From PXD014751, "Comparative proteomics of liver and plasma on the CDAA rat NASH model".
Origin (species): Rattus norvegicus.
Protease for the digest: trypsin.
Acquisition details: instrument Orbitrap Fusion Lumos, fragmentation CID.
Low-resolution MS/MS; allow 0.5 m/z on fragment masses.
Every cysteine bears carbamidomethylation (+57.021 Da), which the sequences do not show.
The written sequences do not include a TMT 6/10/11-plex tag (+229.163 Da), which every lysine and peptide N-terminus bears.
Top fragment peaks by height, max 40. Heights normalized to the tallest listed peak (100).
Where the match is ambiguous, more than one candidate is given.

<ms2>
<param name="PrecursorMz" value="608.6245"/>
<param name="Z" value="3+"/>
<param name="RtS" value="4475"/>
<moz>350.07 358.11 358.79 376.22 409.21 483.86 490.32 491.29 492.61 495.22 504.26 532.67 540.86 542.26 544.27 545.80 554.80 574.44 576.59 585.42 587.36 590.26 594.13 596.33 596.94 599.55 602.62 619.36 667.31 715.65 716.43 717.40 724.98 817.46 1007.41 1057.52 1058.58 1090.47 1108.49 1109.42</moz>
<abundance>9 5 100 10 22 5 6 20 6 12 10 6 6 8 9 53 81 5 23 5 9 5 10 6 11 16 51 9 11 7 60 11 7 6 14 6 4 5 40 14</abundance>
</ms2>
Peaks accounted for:
y4(2+): 358.79
b7(2+): 554.80
y4: 716.43
b7-H2O(2+): 545.80
precursor-H2O(3+): 602.62
b7: 1108.49
y5(2+): 409.21
y2: 491.29
b7+i: 1109.42
b6: 1007.41
b6-H2O(2+): 495.22
b9(2+): 667.31
y4+i: 717.40
b6(2+): 504.26
y1: 376.22
y3: 619.36
b10(2+): 724.98
y5: 817.46
b7-H2O: 1090.47
Call: HCDDSYTPQDK (prob. 99%)
Modifications: only the fixed ones
Chemical formula: C71[13C]8H120N18[15N]2O27S
Calculated monoisotopic mass: 1822.8562 Da
Precursor error: -2.5 ppm
Matched intensity: 76%
Protein: Oxygen-dependent coproporphyrinogen-III oxidase, mitochondrial (Cpox, Q3B7D0)
Residues: 361-371
Protein's organism: Rattus norvegicus
Neutral mass: 1822.852 Da
Residues the ladder does not order: H1-Y6